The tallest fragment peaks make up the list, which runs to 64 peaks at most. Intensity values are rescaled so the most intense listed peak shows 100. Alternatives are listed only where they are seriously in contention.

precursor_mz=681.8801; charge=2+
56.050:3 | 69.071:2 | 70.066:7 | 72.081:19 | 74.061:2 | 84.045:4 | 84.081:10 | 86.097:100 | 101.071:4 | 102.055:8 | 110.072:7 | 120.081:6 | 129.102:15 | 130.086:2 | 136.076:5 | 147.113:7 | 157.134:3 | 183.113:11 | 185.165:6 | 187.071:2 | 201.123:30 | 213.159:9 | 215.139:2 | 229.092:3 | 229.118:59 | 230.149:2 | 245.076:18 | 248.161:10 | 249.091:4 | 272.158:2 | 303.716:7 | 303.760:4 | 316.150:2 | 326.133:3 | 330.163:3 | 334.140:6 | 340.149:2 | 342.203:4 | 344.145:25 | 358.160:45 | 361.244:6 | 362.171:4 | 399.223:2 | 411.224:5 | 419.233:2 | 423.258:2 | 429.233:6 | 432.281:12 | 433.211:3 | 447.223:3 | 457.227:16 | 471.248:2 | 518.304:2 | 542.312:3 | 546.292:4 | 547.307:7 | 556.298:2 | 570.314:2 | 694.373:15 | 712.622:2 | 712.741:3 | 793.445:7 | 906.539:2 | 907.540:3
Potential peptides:
1) IDEVLVFDALTK [99%]
Elemental formula: C63H103N13O20
Monoisotopic mass: 1361.7442 Da
Mass error: +1.0 ppm
Backbone bonds with an ion: 10 of 11
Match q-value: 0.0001
Protein: ATP-binding subunit ClpA (ClpA) (FTRO_0050940, A0A3F3H046)
Residues: 712-723
Species: Fructobacillus tropaeoli
Observed mass: 1361.746 Da
Order not fixed by the main ion series: I1-D2
Identified fragments: 72.081 (immonium V) | 74.061 (immonium T) | 84.045 (immonium E-H2O) | 84.081 (immonium K-NH3) | 86.097 (immonium L/I) | 102.055 (immonium E) | 120.081 (immonium F) | 129.102 (y1-H2O) | 130.086 (y1-NH3) | 147.113 (y1) | 185.165 (internal VL-CO) | 187.071 (internal DA) | 201.123 (a2) | 213.159 (internal VL) | 215.139 (internal LT) | 229.118 (b2) | 230.149 (y2-H2O) | 245.076 (internal DE) | 248.161 (y2) | 326.133 (internal DEV-H2O) | 330.163 (a3) | 334.140 (internal FDA) | 340.149 (b3-H2O) | 342.203 (internal EVL) | 344.145 (internal DEV) | 358.160 (b3) | 361.244 (y3) | 362.171 (internal VFD) | 429.233 (a4) | 432.281 (y4) | 433.211 (internal VFDA) | 447.223 (internal FDAL) | 457.227 (b4) | 547.307 (y5) | 570.314 (b5) | 694.373 (y6) | 793.445 (y7) | 906.539 (y8)

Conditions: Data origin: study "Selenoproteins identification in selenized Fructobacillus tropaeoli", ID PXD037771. Derived from Fructobacillus tropaeoli. Experimental condition: strain: CRL 2034; material: cell-free extract; medium: MRSf; time: 24 h growth; extract: size-exclusion chromatography selenium peak fraction, trypsin digest. The digesting enzyme was trypsin. Acquisition details: instrument Q Exactive HF, fragmentation HCD.